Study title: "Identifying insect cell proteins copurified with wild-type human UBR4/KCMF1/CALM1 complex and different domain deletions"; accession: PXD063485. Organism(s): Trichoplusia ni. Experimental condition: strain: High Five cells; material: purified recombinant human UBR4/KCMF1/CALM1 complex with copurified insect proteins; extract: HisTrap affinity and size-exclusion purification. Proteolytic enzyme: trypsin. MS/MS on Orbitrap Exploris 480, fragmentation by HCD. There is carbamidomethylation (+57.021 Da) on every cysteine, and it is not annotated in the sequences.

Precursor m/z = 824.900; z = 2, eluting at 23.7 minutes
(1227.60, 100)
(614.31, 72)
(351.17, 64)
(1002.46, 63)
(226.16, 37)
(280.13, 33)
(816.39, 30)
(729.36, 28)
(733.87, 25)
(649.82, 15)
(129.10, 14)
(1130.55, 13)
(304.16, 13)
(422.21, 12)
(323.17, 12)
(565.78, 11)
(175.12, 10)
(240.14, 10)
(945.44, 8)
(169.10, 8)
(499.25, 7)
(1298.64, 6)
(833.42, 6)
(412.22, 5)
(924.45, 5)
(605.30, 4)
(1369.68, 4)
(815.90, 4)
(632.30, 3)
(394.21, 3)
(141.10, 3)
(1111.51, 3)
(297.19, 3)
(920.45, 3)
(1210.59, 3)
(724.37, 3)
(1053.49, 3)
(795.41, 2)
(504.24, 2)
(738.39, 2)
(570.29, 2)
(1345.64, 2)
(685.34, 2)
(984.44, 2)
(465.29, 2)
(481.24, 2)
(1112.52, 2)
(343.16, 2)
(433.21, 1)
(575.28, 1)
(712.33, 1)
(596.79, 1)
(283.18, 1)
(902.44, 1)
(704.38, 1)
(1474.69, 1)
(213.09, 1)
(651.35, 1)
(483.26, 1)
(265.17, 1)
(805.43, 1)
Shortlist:
* (pyro)-QAPAAPKGESPGAAEER (99%)
Mods: cyclisation to pyroglutamate on the N-terminus | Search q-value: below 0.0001 | Protein: Ataxin-2-like protein (LOC113495904, A0A7E5VQT9) | Location: 503-519 | Measured neutral mass: 1647.785 Da | Residues the ladder does not order: Q1-A2
Matched peaks:
y12: 1227.60
y12^2+: 614.31
b4: 351.17
y10: 1002.46
int(PK): 226.16
b3: 280.13
y8: 816.39
y7: 729.36
y15^2+: 733.87
y13^2+: 649.82
y11: 1130.55
y2: 304.16
b5: 422.21
a4: 323.17
y11^2+: 565.78
y1: 175.12
int(APA): 240.14
y9: 945.44
int(AP): 169.10
int(PKGES): 499.25
y13: 1298.64
b9: 833.42
int(PKGE): 412.22
y12-H2O^2+: 605.30
y14: 1369.68
precursor-H2O^2+: 815.90
y6: 632.30
a5: 394.21
int(AP-CO): 141.10
int(APK): 297.19
b10: 920.45
y12-NH3: 1210.59
y4: 504.24
b15: 1345.64
y14^2+: 685.34
y10-H2O: 984.44
int(PAAPK): 465.29
y3: 433.21
y5: 575.28
y7-NH3: 712.33
int(PKG): 283.18
b10-H2O: 902.44
b8: 704.38
b16: 1474.69
a9: 805.43